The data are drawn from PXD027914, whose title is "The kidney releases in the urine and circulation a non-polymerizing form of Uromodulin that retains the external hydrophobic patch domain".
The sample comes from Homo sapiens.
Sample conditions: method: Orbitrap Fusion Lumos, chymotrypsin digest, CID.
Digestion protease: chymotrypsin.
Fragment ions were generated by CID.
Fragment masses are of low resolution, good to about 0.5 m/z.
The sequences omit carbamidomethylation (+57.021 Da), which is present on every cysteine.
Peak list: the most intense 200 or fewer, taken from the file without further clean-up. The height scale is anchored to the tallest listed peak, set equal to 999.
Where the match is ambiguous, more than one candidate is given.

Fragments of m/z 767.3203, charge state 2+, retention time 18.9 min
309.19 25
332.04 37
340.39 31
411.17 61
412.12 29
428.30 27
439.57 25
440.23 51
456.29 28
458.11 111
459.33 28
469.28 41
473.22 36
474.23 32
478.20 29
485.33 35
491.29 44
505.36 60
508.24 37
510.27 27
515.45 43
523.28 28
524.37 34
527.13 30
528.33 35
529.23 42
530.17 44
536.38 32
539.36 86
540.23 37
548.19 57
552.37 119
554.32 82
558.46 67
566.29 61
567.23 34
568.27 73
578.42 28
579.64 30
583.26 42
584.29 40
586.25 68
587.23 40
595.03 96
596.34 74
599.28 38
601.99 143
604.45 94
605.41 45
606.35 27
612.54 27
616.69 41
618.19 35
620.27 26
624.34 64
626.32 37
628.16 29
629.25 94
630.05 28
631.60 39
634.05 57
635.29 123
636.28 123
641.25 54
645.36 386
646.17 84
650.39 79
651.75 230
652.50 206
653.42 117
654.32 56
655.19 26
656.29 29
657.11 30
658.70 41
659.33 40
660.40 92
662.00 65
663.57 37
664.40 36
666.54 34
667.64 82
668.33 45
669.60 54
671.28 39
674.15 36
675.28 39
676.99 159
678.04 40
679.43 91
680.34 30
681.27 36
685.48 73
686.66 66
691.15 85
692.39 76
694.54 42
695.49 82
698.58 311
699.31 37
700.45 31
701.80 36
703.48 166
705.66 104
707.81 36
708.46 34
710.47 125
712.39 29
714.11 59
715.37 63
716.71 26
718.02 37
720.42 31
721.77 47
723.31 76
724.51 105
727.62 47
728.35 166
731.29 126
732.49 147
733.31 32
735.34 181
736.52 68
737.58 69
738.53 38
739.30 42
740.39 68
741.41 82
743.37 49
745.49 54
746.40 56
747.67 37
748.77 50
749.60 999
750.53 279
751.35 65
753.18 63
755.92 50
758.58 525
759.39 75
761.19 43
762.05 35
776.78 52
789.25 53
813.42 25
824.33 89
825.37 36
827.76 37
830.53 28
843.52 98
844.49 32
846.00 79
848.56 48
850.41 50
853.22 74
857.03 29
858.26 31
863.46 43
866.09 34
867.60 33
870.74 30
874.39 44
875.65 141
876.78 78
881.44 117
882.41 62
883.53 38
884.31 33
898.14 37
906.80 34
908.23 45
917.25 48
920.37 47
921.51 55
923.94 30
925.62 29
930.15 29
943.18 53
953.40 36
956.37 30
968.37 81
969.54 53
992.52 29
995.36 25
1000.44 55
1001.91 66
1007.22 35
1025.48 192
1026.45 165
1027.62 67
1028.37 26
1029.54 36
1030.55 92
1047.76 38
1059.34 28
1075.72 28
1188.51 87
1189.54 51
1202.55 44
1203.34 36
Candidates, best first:
- SGGGSYGSGGGGGGGRGSY: 0.99
Mods: none | Error: +1.3 ppm | Share of listed intensity explained: 16% | Neutral mass: 1532.626 Da | Order not fixed by the main ion series: S1-G2, G3-S5, S8-G11, G15-S18
Matched peaks:
* 539.36 = y_5
* 596.34 = y_6
* 710.47 = y_8
* 968.37 = y_12
* 1025.48 = y_13
* 1188.51 = y_14
* 595.03 = y_14^2
* 695.49 = y_17^2
* 566.29 = b_7
* 676.99 = b_18^2
* 491.29 = b_6-H2O
* 635.29 = b_8-H2O
* 653.42 = y_7 or b_8
* 824.33 = b_11 or y_10
* 881.44 = y_11 or b_12
* 758.58 = precursor-H2O^2
* 540.23 = y_5+i
* 969.54 = y_12+i
* 1189.54 = y_14+i